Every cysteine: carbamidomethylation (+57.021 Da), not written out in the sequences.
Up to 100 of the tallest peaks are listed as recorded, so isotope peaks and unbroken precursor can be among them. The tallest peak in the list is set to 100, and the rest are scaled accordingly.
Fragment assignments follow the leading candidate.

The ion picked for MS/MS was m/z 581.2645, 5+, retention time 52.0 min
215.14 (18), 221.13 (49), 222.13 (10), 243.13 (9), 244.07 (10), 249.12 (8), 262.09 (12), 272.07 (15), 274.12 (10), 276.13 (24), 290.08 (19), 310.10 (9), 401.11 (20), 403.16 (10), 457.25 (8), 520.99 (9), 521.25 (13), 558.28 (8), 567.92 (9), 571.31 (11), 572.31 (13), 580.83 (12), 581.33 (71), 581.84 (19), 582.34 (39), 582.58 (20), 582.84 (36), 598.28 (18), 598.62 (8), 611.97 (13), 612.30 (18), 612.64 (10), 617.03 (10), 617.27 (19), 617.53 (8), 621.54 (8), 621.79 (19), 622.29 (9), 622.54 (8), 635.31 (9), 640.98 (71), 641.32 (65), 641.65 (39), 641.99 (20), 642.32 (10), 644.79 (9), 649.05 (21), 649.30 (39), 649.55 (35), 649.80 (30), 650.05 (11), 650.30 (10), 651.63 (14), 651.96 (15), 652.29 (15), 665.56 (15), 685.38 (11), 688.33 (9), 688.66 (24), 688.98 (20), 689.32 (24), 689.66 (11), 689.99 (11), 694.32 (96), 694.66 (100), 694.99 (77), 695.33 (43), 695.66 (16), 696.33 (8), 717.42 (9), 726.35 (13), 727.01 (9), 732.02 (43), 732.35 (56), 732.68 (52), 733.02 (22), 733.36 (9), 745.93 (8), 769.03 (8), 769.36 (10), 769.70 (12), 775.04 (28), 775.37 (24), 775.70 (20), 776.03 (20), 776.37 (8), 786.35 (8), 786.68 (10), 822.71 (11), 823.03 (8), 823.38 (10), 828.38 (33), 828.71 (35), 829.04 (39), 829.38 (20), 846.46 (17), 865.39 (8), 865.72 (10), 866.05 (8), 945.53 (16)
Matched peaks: 571.31 -> y4, 611.97 -> y14 3+, 640.98 -> y15 3+, 694.32 -> y16 3+, 732.02 -> y17 3+, 775.04 -> y18 3+, 828.38 -> y19 3+, 274.12 -> b2-H2O, 403.16 -> b3-NH3, 612.30 -> y14 3+ isotope, 612.64 -> y14 3+ 2nd isotope, 641.32 -> y15 3+ isotope, 641.65 -> y15 3+ 2nd isotope, 641.99 -> y15 3+ 3rd isotope, 694.66 -> y16 3+ isotope, 694.99 -> y16 3+ 2nd isotope, 695.33 -> y16 3+ 3rd isotope, 732.35 -> y17 3+ isotope, 732.68 -> y17 3+ 2nd isotope, 733.02 -> y17 3+ 3rd isotope, 775.37 -> y18 3+ isotope, 775.70 -> y18 3+ 2nd isotope, 828.71 -> y19 3+ isotope, 829.04 -> y19 3+ 2nd isotope, 829.38 -> y19 3+ 3rd isotope
Top candidate: (carb)-TFQCELCSYTCPRRSNLDRHMK
Confidence: 90%
Alternative assignments: none
Elemental formula: C118H188N40O38S4
Monoisotopic mass: 2901.2891 Da
Mass error: -1.0 ppm
Bond coverage: 7 of 21
Organism: Homo sapiens

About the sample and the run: Source organism: Homo sapiens. The sample: strain: U2OS; treatment: untreated; time: 0 h; extract: His10-SUMO-2 conjugate purification (denaturing). Digest: trypsin. Which fragmentation method? HCD.